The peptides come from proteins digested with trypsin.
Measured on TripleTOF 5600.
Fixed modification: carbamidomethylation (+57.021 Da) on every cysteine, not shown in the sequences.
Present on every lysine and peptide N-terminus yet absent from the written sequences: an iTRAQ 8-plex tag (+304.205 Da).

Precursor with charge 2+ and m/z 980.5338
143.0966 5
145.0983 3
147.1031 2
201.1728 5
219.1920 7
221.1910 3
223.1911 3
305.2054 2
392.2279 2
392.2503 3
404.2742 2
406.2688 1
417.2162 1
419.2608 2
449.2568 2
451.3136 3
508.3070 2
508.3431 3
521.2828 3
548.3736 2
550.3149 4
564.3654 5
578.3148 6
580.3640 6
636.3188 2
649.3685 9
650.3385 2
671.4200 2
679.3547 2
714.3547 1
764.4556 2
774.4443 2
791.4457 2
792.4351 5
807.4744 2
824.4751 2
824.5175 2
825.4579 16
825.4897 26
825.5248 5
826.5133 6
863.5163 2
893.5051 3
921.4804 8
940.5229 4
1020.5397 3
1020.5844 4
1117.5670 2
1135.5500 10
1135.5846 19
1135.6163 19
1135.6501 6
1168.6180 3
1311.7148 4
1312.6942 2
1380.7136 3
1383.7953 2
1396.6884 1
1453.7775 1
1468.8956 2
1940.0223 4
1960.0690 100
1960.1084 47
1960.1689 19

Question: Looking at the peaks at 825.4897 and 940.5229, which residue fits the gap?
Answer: A difference of 115.0332 is observed; it matches aspartate (D), residue mass 115.0269.

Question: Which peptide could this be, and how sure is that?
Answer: SGETLEVDPGYGK
Est. probability: 99%

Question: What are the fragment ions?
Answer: b1 = 392.2503, y1 = 451.3136, y2 = 508.3431, a3 = 550.3149, b3 = 578.3148, b4 = 679.3547, b5-H2O = 774.4443, b5 = 792.4351, y5 = 825.4897, b6 = 921.4804, y6 = 940.5229, b7 = 1020.5397, b8-H2O = 1117.5670, b8 = 1135.5846, y8 = 1168.6180

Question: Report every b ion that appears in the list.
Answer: b1, b3, b4, b5, b6, b7 and b8.

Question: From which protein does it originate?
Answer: C2H2-type domain-containing protein (Ahy_A06g027933, A0A445CQ48), residues 10 to 22.

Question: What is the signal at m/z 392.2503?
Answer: The ion observed at m/z 392.2503 is b1. It represents the first residue (S), charge 1+.